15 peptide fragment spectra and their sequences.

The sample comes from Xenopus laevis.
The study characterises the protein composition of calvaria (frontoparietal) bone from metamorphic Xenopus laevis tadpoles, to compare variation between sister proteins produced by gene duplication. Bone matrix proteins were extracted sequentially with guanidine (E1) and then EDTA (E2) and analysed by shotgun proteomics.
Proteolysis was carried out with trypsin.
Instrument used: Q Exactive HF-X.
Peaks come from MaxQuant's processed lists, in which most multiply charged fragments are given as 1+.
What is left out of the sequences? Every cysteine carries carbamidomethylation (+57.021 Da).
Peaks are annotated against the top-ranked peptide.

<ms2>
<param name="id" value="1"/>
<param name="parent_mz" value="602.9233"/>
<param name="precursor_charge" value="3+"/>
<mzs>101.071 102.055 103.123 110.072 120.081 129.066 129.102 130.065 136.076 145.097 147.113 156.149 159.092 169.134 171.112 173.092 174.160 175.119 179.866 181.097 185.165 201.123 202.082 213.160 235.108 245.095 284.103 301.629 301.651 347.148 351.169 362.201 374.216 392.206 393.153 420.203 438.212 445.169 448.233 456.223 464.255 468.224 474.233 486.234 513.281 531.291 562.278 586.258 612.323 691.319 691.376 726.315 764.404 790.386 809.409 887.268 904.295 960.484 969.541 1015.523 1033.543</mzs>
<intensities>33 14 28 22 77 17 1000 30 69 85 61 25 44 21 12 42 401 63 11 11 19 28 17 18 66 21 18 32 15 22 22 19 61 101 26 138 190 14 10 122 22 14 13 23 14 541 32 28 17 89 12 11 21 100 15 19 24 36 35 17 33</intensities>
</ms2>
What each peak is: 175.119 [y1], 448.233 [y3], 562.278 [y4], 691.319 [y5], 790.386 [y6], 202.082 [b2], 445.169 [b4], 904.295 [b8], 887.268 [b8-NH3], 102.055 [immonium E]
Proposed sequence: NSNEDDNDIVENLCR
ID confidence: probable, 90%

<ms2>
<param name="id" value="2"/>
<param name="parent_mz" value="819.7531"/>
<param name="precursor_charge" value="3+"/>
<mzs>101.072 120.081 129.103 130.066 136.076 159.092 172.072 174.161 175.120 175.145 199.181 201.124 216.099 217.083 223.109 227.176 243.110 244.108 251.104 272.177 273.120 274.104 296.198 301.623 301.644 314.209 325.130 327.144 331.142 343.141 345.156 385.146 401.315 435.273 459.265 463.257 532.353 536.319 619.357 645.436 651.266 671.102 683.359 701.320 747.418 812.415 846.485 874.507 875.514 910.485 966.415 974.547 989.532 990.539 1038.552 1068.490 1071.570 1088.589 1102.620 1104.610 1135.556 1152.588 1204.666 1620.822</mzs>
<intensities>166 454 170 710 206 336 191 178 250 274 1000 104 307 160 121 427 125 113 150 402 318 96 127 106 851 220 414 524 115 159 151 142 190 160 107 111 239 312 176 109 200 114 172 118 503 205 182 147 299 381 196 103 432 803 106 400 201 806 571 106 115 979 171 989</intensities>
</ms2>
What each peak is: 175.120 [y1], 435.273 [y3], 536.319 [y4], 683.359 [y5], 910.485 [y7], 1038.552 [y8], 1152.588 [y9], 227.176 [b2], 314.209 [b3], 619.357 [y5-CH4SO], 747.418 [y6-CH4SO], 846.485 [y7-CH4SO], 974.547 [y8-CH4SO], 1088.589 [y9-CH4SO], 1135.556 [y9-NH3], 296.198 [b3-H2O], 459.265 [b4-H2O], 199.181 [a2], 273.120 [GNT internal], 463.257 [LSYV internal], 101.072 [immonium Q], 120.081 [immonium F], 136.076 [immonium Y]
Proposed sequence: LLSYVDTQGNTINQVQM(ox)TFLR
ID confidence: probable, 90%

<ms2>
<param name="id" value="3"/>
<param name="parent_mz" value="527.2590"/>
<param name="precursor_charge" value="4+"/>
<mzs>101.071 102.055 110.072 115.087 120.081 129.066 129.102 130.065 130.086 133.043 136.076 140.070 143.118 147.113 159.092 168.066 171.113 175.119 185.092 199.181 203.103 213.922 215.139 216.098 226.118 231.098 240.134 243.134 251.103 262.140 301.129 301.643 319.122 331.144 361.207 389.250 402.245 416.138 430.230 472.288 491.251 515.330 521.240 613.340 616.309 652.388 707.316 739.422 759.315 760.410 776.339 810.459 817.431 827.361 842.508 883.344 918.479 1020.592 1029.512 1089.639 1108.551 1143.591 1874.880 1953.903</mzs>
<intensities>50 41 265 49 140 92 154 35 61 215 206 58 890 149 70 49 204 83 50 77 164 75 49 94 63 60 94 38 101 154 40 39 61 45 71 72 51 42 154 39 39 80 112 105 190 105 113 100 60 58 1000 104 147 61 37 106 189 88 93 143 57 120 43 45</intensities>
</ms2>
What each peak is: 175.119 [y1], 389.250 [y3], 613.340 [y5], 760.410 [y6], 817.431 [y7], 918.479 [y8], 1143.591 [y10], 216.098 [b2], 1029.512 [y9-NH3], 101.071 [immonium Q], 110.072 [immonium H], 120.081 [immonium F], 136.076 [immonium Y]
Proposed sequence: TNYGYHNLPQTGFSHLTR
ID confidence: probable, 90%

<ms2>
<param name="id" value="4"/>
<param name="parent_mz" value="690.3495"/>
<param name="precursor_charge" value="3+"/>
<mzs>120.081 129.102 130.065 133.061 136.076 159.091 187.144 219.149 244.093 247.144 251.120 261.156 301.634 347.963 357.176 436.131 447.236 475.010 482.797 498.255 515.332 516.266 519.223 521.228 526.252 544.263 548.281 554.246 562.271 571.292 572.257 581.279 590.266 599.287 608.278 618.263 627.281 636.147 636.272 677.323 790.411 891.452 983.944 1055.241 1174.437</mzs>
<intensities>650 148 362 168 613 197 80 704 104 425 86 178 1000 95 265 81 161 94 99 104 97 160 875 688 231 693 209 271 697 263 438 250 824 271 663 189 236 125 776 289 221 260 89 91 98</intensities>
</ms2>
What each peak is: 261.156 [y3], 447.236 [y4], 548.281 [y5], 677.323 [y6], 790.411 [y7], 891.452 [y8], 247.144 [b2], 129.102 [y1-H2O], 219.149 [a2], 357.176 [LNE internal], 120.081 [immonium F], 136.076 [immonium Y], 159.091 [immonium W]
Proposed sequence: FVLNELYNGQTLETWGGK
ID confidence: probable, 90%

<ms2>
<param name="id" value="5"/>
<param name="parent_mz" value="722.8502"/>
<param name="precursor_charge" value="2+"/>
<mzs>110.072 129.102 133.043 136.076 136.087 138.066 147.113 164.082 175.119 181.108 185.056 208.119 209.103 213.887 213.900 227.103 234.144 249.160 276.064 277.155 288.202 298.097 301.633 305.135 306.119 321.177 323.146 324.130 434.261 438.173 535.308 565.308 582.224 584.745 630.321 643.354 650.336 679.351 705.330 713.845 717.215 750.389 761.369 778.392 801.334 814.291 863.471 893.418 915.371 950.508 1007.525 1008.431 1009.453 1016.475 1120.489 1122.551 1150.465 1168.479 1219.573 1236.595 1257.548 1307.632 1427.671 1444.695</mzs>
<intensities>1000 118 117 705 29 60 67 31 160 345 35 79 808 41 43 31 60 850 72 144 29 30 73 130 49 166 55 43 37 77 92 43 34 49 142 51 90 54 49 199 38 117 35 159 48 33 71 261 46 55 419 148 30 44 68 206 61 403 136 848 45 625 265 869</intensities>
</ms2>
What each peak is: 175.119 [y1], 288.202 [y2], 565.308 [y4], 679.351 [y5], 750.389 [y6], 863.471 [y7], 950.508 [y8], 1007.525 [y9], 1122.551 [y10], 1236.595 [y11], 1307.632 [y12], 209.103 [b2], 323.146 [b3], 438.173 [b4], 582.224 [b6], 1219.573 [y11-NH3], 305.135 [b3-H2O], 306.119 [b3-NH3], 181.108 [a2], 713.845 [parent-H2O++], 1444.695 [parent], 249.160 [YL-CO internal], 277.155 [YL internal], 110.072 [immonium H], 136.076 [immonium Y]
Proposed sequence: HANDGSLANNYLR
ID confidence: secure, 99%

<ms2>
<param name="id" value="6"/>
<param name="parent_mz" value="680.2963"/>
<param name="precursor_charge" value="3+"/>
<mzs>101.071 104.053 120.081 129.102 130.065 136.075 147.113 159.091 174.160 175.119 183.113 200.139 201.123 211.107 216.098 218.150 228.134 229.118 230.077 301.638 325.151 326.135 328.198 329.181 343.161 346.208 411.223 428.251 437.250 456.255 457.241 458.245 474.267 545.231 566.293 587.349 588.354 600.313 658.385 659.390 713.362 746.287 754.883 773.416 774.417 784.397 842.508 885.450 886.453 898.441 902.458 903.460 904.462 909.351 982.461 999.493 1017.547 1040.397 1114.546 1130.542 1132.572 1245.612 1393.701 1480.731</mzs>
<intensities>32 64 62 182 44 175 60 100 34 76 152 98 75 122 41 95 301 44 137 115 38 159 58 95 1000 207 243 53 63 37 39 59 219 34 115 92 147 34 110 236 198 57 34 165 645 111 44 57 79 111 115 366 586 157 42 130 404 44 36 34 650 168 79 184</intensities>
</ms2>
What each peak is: 175.119 [y1], 437.250 [y3], 566.293 [y4], 713.362 [y5], 784.397 [y6], 898.441 [y7], 999.493 [y8], 746.287 [b8], 909.351 [b9], 1040.397 [b10], 982.461 [y8-NH3], 104.053 [immonium M], 120.081 [immonium F], 136.075 [immonium Y]
Proposed sequence: KNDGCGGGYMTNAFEYVR
ID confidence: secure, 99%

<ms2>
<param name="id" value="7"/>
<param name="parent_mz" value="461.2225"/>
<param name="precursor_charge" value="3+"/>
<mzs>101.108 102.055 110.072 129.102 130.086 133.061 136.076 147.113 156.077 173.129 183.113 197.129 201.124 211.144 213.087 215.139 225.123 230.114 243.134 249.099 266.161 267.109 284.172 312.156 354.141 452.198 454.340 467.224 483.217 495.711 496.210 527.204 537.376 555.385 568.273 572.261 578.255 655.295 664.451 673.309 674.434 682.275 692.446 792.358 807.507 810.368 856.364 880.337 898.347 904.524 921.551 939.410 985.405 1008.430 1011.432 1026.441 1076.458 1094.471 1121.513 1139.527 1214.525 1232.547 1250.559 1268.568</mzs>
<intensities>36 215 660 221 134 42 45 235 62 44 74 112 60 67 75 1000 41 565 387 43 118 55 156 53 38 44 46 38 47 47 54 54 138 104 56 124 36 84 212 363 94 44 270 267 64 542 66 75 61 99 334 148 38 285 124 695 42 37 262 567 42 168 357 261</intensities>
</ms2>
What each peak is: 147.113 [y1], 284.172 [y2], 572.261 [y4], 673.309 [y5], 810.368 [y6], 939.410 [y7], 1026.441 [y8], 1139.527 [y9], 1268.568 [y10], 243.134 [b2], 129.102 [y1-H2O], 130.086 [y1-NH3], 266.161 [y2-H2O], 655.295 [y5-H2O], 792.358 [y6-H2O], 1008.430 [y8-H2O], 1121.513 [y9-H2O], 1250.559 [y10-H2O], 225.123 [b2-H2O], 215.139 [a2], 173.129 [LS-CO internal], 183.113 [LS-H2O internal], 201.124 [LS internal], 249.099 [EH-H2O internal], 267.109 [EH internal], 354.141 [SEH internal], 467.224 [LSEH internal], 527.204 [HTCQ internal], 101.108 [immonium K], 102.055 [immonium E], 110.072 [immonium H]
Proposed sequence: LELSEHTCQHK
ID confidence: secure, 99%

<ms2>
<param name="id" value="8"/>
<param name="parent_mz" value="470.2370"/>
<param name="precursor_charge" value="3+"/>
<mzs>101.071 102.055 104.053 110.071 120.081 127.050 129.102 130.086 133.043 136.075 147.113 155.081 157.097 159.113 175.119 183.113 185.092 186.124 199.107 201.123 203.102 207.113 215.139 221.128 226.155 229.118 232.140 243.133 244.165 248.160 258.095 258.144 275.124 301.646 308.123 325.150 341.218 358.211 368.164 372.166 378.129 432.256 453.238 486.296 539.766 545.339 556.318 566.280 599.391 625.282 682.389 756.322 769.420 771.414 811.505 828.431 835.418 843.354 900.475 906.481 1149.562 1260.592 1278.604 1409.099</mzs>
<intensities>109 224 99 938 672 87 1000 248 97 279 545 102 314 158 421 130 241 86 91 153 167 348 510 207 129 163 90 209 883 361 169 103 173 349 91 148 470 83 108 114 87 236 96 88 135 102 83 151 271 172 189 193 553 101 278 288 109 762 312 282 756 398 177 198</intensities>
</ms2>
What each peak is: 175.119 [y1], 232.140 [y2], 432.256 [y4], 545.339 [y5], 900.475 [y8], 372.166 [b3], 368.164 [b6++], 207.113 [a2], 102.055 [immonium E], 110.071 [immonium H], 120.081 [immonium F]
Proposed sequence: SFHHPEELSIGR
ID confidence: secure, 99%

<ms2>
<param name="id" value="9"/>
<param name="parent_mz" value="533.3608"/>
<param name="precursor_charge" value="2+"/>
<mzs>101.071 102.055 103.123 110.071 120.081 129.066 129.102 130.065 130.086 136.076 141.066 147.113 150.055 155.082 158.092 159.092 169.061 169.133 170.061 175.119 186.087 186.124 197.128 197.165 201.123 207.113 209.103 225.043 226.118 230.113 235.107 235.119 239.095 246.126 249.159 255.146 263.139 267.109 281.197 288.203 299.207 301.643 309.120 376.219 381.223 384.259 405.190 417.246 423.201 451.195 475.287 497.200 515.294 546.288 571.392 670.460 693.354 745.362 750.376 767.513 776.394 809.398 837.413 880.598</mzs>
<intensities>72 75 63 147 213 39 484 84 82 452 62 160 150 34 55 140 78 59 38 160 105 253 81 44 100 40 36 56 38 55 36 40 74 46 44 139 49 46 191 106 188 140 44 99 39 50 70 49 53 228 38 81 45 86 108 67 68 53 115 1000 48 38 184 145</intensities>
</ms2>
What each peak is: 175.119 [y1], 571.392 [y5], 670.460 [y6], 767.513 [y7], 384.259 [y7++], 880.598 [y8], 186.124 [b2], 299.207 [b3], 158.092 [y1-NH3], 281.197 [b3-H2O]
Proposed sequence: GKLPVLLLGR
ID confidence: secure, 98%

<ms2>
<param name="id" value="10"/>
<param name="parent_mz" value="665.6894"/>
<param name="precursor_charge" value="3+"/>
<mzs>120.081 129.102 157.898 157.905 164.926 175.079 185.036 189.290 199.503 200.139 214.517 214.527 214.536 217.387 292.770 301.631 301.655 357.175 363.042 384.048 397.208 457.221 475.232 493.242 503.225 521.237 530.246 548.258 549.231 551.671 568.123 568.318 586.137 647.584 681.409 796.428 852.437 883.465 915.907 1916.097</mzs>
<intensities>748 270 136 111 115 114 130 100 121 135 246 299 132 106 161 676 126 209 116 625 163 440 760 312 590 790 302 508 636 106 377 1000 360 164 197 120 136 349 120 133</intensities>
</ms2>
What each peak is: 568.318 [y6], 681.409 [y7], 796.428 [y8], 883.465 [y9], 357.175 [b3], 852.437 [b8], 397.208 [PGIE internal], 120.081 [immonium F]
Proposed sequence: QDIVPGIEFISDLPAAPGR
ID confidence: probable, 90%

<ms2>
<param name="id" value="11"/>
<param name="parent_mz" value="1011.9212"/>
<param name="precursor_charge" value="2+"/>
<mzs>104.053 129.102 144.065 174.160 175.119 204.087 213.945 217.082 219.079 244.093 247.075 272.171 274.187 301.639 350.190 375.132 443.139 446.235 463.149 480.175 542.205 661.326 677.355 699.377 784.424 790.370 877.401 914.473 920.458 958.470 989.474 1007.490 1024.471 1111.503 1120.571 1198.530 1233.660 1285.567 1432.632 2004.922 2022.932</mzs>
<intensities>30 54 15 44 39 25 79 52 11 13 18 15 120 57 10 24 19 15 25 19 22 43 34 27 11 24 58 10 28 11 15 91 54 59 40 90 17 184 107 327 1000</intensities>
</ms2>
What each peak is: 175.119 [y1], 274.187 [y2], 446.235 [y4], 661.326 [y6], 790.370 [y7], 877.401 [y8], 1024.471 [y9], 1111.503 [y10], 1198.530 [y11], 1285.567 [y12], 1432.632 [y13], 217.082 [b2], 463.149 [b4], 375.132 [MDQ internal], 104.053 [immonium M]
Proposed sequence: TDMDQFSSSFSESQGDVR
ID confidence: secure, 99%

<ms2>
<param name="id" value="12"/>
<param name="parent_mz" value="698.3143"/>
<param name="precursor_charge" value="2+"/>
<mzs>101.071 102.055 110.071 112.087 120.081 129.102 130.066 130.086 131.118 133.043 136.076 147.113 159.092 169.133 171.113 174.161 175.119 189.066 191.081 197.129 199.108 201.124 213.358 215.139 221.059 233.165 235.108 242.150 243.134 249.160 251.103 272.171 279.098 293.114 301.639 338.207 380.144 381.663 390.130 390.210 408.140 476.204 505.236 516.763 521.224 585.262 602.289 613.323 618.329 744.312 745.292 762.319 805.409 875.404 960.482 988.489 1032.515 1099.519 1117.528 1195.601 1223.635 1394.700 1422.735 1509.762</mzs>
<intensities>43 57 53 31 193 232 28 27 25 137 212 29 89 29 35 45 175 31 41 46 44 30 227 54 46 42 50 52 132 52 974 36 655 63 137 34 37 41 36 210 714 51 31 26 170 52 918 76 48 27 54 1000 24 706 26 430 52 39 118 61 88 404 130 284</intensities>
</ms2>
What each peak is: 175.119 [y1], 390.210 [y3], 505.236 [y4], 602.289 [y5], 762.319 [y6], 381.663 [y6++], 875.404 [y7], 988.489 [y8], 1117.528 [y9], 279.098 [b2], 408.140 [b3], 521.224 [b4], 585.262 [y5-NH3], 744.312 [y6-H2O], 745.292 [y6-NH3], 1099.519 [y9-H2O], 390.130 [b3-H2O], 251.103 [a2], 380.144 [a3], 215.139 [EL-CO internal], 243.134 [EL internal], 293.114 [YE internal], 102.055 [immonium E], 112.087 [immonium R-NH3], 133.043 [immonium C(cam)], 136.076 [immonium Y]
Proposed sequence: DYELLCPDNTR
ID confidence: secure, 99%

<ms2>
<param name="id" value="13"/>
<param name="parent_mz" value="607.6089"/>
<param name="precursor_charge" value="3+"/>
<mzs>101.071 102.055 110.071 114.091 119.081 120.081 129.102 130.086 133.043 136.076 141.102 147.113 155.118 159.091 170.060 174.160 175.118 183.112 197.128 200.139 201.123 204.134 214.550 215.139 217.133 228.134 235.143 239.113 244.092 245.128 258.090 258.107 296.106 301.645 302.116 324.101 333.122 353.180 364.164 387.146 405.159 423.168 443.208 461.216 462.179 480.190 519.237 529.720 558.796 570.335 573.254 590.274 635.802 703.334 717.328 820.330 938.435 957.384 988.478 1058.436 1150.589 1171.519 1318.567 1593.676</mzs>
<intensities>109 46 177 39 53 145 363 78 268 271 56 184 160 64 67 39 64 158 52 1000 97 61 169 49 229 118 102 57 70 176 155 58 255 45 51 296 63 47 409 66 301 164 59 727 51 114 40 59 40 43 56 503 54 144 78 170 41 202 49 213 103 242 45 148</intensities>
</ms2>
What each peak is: 519.237 [y4], 820.330 [y7], 957.384 [y8], 1058.436 [y9], 529.720 [y9++], 1171.519 [y10], 635.802 [y11++], 717.328 [y12++], 1593.676 [y13], 228.134 [b2], 258.107 [y2-H2O], 200.139 [a2], 423.168 [CYV internal], 101.071 [immonium Q], 102.055 [immonium E], 110.071 [immonium H], 133.043 [immonium C(cam)], 136.076 [immonium Y]
Proposed sequence: NICYVITHGEDKDQE
ID confidence: secure, 99%

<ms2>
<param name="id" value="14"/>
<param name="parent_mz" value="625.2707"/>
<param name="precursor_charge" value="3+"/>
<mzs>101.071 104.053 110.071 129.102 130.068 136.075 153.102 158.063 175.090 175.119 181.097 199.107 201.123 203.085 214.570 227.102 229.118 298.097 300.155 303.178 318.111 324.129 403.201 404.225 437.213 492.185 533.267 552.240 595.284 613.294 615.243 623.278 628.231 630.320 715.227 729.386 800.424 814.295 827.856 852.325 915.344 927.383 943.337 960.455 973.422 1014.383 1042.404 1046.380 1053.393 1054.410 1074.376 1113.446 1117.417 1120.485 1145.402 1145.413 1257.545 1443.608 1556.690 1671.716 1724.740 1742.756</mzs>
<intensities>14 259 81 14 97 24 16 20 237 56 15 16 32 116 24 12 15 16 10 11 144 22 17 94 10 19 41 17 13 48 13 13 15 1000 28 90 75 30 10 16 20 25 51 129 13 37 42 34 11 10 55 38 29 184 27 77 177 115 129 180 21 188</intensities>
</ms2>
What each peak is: 175.119 [y1], 303.178 [y2], 404.225 [y3], 533.267 [y4], 630.320 [y5], 729.386 [y6], 800.424 [y7], 960.455 [y8], 1120.485 [y9], 1257.545 [y10], 1443.608 [y12], 1556.690 [y13], 1671.716 [y14], 1742.756 [y15], 203.085 [b2], 318.111 [b3], 1074.376 [b9], 1145.413 [b10], 613.294 [y5-NH3], 827.856 [y14-NH3++], 1724.740 [y15-H2O], 175.090 [a2], 1046.380 [a9], 1117.417 [a10], 199.107 [PE-CO internal], 201.123 [DI-CO internal], 227.102 [PE internal], 229.118 [DI internal], 298.097 [HC internal], 300.155 [ADI internal], 324.129 [GEH internal], 437.213 [IGEH internal], 101.071 [immonium Q], 104.053 [immonium M], 110.071 [immonium H]
Proposed sequence: MADIGEHCCAVPETQR
ID confidence: secure, 99%

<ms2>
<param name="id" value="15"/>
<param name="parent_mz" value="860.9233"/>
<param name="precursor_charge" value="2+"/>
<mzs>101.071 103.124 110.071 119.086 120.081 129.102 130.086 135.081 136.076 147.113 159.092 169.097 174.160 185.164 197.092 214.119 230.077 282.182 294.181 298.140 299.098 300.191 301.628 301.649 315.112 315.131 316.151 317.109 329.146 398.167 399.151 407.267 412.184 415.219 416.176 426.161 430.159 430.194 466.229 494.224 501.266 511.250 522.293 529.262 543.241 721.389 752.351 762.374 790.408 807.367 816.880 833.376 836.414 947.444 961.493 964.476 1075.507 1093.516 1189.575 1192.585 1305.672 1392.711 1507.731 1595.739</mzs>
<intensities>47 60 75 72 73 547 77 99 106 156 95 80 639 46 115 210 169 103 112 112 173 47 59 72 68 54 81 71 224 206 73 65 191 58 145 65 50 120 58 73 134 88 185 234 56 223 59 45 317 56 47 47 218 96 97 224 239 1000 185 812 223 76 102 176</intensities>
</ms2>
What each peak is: 147.113 [y1], 294.181 [y2], 407.267 [y3], 522.293 [y4], 721.389 [y6], 836.414 [y7], 964.476 [y8], 1093.516 [y9], 1192.585 [y10], 1305.672 [y11], 1392.711 [y12], 1507.731 [y13], 214.119 [b2], 329.146 [b3], 416.176 [b4], 529.262 [b5], 129.102 [y1-H2O], 130.086 [y1-NH3], 947.444 [y8-NH3], 1075.507 [y9-H2O], 197.092 [b2-NH3], 398.167 [b4-H2O], 399.151 [b4-NH3], 511.250 [b5-H2O], 501.266 [a5], 230.077 [ND internal], 282.182 [SLV-H2O internal], 298.140 [DSL-H2O internal], 299.098 [NDS-H2O internal], 300.191 [SLV internal], 315.131 [QDA internal], 316.151 [DSL internal], 317.109 [NDS internal], 415.219 [DSLV internal], 430.159 [DAQD internal], 430.194 [NDSL internal], 101.071 [immonium Q], 120.081 [immonium F]
Proposed sequence: VNDSLVEQDAQDLFK
ID confidence: secure, 99%